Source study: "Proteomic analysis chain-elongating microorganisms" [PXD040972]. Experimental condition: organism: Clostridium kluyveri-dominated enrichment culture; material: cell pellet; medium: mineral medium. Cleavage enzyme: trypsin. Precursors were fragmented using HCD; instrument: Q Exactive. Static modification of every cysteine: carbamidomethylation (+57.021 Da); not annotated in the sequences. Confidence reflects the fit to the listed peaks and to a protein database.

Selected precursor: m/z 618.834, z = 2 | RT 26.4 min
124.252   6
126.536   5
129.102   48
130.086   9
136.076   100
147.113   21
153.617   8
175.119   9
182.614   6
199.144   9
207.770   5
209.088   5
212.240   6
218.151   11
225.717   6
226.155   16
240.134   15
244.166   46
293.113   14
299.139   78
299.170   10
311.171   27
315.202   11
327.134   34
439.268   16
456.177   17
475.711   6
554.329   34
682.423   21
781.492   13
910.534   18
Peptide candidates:
1. YYEVKPAAAPK [very strong, 99%]
Molecular formula: C59H89N13O16
Calculated monoisotopic mass: 1235.6550 Da
Explained intensity: 83%
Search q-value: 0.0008
Neutral mass: 1235.653 Da
Identified fragments:
129.102 → y1-H2O
130.086 → y1-NH3
136.076 → Imm-Y
147.113 → y1
226.155 → y2-H2O
240.134 → internal PAA
244.166 → y2
293.113 → internal YE
299.139 → a2
311.171 → internal PAAA
315.202 → y3
327.134 → b2
456.177 → b3
554.329 → y6
682.423 → y7
781.492 → y8
910.534 → y9